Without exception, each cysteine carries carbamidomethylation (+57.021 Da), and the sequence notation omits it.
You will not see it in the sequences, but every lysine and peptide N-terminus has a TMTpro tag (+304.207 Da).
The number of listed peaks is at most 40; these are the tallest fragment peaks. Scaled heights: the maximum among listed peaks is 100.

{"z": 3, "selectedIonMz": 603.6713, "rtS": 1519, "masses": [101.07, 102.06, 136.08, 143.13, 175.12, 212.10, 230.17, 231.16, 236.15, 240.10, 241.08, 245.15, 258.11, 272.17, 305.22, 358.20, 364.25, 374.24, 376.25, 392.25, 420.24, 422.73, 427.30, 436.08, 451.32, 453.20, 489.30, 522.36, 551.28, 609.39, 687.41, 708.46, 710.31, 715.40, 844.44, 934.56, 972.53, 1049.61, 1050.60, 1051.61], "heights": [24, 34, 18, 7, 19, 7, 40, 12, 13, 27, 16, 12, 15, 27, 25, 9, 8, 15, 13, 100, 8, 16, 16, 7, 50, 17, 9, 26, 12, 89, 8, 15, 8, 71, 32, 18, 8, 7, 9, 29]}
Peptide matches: {"SPPEEQEVSAK": "99%"}
Elemental formula: C66[13C]14H131N15[15N]4O27
Calculated monoisotopic mass: 1807.9813 Da
Intensity explained: 60%
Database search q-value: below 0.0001
Precursor neutral mass: 1807.992 Da
Residues whose order the peaks leave open: P3-E4, Q6-E7
Fragment matches:
| m/z | ion |
|---|---|
| 101.07 | immonium Q |
| 102.06 | immonium E |
| 240.10 | internal EQ-H2O |
| 258.11 | internal EQ |
| 305.22 | intact tag |
| 364.25 | a1 |
| 392.25 | b1 |
| 451.32 | y1 |
| 453.20 | internal PPEE |
| 489.30 | b2 |
| 522.36 | y2 |
| 609.39 | y3 |
| 708.46 | y4 |
| 715.40 | b4 |
| 844.44 | b5 |

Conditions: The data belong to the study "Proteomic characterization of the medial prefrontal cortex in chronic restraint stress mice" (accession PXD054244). Origin (species): Mus musculus. Enzyme used for proteolysis: trypsin. The spectra were recorded on Orbitrap Fusion Lumos.